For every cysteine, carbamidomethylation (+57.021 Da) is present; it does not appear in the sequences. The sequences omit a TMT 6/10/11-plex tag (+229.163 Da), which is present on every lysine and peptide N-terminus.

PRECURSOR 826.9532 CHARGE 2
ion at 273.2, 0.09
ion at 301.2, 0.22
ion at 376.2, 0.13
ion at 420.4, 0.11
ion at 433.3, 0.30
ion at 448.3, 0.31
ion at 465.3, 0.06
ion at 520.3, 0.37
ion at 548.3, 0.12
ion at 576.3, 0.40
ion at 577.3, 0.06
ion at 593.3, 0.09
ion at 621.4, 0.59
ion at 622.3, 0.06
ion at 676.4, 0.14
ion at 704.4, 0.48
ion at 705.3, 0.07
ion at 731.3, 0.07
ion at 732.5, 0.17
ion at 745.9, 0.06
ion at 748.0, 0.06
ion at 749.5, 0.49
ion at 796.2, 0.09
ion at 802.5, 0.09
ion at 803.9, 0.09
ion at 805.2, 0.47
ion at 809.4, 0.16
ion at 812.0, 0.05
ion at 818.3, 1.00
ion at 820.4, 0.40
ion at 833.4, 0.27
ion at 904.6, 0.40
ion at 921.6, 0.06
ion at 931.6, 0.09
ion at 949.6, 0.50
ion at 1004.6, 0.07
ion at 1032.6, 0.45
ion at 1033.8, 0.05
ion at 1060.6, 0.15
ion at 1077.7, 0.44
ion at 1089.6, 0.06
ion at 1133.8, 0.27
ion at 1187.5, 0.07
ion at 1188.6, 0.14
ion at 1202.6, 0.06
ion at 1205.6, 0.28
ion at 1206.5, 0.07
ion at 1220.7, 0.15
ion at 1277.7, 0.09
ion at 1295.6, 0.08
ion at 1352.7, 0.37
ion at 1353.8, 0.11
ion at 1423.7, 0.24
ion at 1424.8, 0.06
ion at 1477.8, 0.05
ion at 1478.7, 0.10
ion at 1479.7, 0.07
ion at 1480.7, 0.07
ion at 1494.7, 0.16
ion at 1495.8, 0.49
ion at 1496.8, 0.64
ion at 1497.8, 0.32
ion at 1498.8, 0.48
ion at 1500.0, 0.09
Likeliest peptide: AFQQEAQTSGK - almost certain
PTMs: only the fixed ones
Chemical formula: C66[13C]8H119N17[15N]2O23
Matched intensity: 65%
Protein: Chitotriosidase-1 (CHIT1, Q13231)
Protein positions: 165-175
Taxon: Homo sapiens
Neutral mass: 1651.892 Da
Cleavage: one end was not made by the enzyme
Matched peaks:
- p-H2O^2, 818.3
- y4, 621.4
- y7, 949.6
- y5, 749.5
- b4, 704.4
- b7, 1032.6
- y8, 1077.7
- b3, 576.3
- y6, 820.4
- y10, 1352.7
- y3, 520.3
- b2, 448.3
- y2, 433.3
- y9, 1205.6
- b5, 833.4
- b1, 301.2
- y5-NH3, 732.5
- b9, 1220.7
- y8-NH3, 1060.6
- a4, 676.4
- y9-NH3, 1188.6
- y1, 376.2
- a3, 548.3
- a2, 420.4
- y10 13C, 1353.8
- b10, 1277.7
- y7-H2O, 931.6
- y6-H2O, 802.5
- a1, 273.2
- b4 13C, 705.3
- y9 13C, 1206.5
- a7, 1004.6
- y5-H2O, 731.3
- y9-H2O, 1187.5
- b9-H2O, 1202.6
- b3 13C, 577.3
- y4 13C, 622.3

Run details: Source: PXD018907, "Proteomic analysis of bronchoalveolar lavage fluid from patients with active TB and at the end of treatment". Species: Homo sapiens. The sample: material: bronchoalveolar lavage fluid supernatant; mixed groups: active TB pretreatment and end of treatment in one TMT set; extract: albumin and IgG depleted, C18 StageTip fractionated peptides; fraction: fraction 3. Enzyme used for proteolysis: trypsin. Run on Orbitrap Fusion Lumos, fragmented with CID. Low-resolution MS/MS; allow 0.5 m/z on fragment masses.